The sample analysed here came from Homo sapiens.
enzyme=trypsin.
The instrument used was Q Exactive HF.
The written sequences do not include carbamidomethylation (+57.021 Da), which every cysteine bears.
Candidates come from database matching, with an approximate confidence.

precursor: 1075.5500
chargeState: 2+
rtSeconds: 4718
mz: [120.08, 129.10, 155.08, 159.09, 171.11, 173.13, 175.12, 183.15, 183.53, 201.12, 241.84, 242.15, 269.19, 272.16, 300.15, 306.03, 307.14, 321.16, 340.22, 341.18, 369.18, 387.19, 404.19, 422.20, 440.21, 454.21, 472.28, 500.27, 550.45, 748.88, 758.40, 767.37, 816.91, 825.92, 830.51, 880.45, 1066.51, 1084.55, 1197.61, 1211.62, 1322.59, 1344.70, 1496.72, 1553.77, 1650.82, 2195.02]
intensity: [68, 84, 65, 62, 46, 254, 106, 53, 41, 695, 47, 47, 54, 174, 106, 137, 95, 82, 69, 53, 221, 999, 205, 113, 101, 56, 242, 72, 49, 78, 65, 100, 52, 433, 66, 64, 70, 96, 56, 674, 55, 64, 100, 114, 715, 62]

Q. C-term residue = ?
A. Lysine, symbol K.

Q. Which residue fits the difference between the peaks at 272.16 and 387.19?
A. For a gap of 115.03, the match is aspartate (D), with residue mass 115.03.

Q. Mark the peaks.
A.
120.08,imm(F)
129.10,y1-H2O
155.08,PG internal
173.13,a2
201.12,b2
272.16,b3
300.15,LAD internal
307.14,y2
369.18,b4-H2O
387.19,b4
440.21,PGPST internal
454.21,y3
472.28,a5
500.27,b5
748.88,y13 2+
767.37,y6
816.91,y15-H2O 2+
825.92,y15 2+
880.45,y7
1211.62,y10
1496.72,y13
1553.77,y14
1650.82,y15

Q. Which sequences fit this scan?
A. SLADIPGPSTPSFLAELFCK
Assignment confidence: 99%